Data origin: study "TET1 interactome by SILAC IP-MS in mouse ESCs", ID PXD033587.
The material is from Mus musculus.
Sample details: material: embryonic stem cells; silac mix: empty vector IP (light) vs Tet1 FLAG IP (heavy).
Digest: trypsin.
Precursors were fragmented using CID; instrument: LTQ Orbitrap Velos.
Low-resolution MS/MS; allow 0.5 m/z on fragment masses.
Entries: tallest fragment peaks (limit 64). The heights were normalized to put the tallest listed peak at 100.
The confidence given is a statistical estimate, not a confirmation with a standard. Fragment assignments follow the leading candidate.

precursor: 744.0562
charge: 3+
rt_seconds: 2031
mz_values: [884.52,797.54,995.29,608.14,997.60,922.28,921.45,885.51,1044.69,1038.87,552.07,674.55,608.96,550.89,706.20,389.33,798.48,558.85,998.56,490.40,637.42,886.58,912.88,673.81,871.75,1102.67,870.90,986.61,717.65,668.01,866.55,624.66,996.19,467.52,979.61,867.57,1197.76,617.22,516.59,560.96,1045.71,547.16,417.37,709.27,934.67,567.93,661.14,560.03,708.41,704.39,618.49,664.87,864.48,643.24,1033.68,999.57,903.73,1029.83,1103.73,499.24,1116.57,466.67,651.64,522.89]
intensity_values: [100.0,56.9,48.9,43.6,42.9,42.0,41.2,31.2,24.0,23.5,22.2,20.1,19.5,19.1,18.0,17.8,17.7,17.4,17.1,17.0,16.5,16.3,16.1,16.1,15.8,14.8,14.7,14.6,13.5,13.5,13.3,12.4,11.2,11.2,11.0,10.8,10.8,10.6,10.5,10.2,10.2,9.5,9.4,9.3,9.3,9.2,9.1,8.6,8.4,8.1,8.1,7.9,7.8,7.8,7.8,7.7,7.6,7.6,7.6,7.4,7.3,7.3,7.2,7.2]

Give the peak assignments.
389.33,y3 +FSK(+8.01)
490.40,y4 +T
637.42,y5 +F
884.52,y7 +SC(+57.02)
997.60,y8 +L
499.24,y8++
1197.76,y10 +SI
934.67,b9
1033.68,b10 +V
560.96,b11++ +S
717.65,b14++ +ILS
921.45,b17++ +C(+57.02)FT
995.29,b18++ +F
1038.87,b19++ +S
979.61,y8-H2O
1102.67,b11-H2O
552.07,b11-H2O++
664.87,b13-H2O++
1029.83,b19-H2O++
797.54,y6 or b15++
885.51,y7 iso1
998.56,y8 iso1
1103.73,b11-H2O iso1

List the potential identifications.
MVAVHPAEVVSILSC(+57.02)FTFSK(+8.01) (99%)

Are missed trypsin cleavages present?
None present.